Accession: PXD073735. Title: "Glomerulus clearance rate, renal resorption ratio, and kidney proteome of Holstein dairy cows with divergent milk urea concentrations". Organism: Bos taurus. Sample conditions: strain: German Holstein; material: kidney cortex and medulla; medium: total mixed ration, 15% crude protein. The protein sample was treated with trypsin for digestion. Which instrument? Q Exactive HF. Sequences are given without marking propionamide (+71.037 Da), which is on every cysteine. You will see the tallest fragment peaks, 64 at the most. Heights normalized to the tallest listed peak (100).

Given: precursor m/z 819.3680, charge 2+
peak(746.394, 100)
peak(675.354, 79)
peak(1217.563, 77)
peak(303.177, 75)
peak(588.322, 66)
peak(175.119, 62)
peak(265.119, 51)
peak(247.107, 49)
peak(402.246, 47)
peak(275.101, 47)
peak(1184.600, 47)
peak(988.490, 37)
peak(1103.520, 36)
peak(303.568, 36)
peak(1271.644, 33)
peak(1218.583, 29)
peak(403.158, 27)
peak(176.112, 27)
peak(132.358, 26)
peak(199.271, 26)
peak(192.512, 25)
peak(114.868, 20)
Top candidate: EYQNDNQASWVQR (confident, 99%)
Modifications: none
Share of listed intensity explained: 69%
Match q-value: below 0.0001
Protein: Cytosolic phospholipase A2 (PLA2G4A, A4IFJ5)
Protein's organism: Bos taurus
Order not fixed by the main ion series: E1-Q3, N6-Q7
Annotation:
peak(746.394, 100) <y6>
peak(675.354, 79) <y5>
peak(1217.563, 77) <y10>
peak(303.177, 75) <y2>
peak(588.322, 66) <y4>
peak(175.119, 62) <y1>
peak(265.119, 51) <a2>
peak(247.107, 49) <n/a>
peak(402.246, 47) <y3>
peak(275.101, 47) <b2-H2O>
peak(1184.600, 47) <n/a>
peak(988.490, 37) <y8>
peak(1103.520, 36) <y9>
peak(303.568, 36) <n/a>
peak(1271.644, 33) <n/a>
peak(1218.583, 29) <n/a>
peak(403.158, 27) <b3-H2O>
peak(176.112, 27) <n/a>
peak(132.358, 26) <n/a>
peak(199.271, 26) <n/a>
peak(192.512, 25) <n/a>
peak(114.868, 20) <n/a>